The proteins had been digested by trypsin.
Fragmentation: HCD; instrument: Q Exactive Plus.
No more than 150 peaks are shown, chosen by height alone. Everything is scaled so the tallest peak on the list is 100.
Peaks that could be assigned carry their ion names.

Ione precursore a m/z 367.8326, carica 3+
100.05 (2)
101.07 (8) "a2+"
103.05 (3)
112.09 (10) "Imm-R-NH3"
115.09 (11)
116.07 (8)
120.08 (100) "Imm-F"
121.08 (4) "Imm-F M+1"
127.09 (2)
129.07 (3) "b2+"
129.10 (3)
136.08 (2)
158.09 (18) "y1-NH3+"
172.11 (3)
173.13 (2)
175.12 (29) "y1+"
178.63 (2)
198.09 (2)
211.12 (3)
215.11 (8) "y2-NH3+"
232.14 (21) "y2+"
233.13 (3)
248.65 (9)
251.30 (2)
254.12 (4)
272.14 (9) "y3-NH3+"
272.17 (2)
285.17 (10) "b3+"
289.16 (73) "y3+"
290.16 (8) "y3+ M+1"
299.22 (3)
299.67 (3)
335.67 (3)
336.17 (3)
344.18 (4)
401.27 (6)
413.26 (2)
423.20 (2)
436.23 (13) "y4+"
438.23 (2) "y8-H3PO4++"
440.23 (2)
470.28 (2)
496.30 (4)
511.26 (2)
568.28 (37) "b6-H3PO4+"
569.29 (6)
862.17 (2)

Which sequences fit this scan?
* GARVS(ph)DFGGR (confident)

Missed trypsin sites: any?
1 in total, after R3.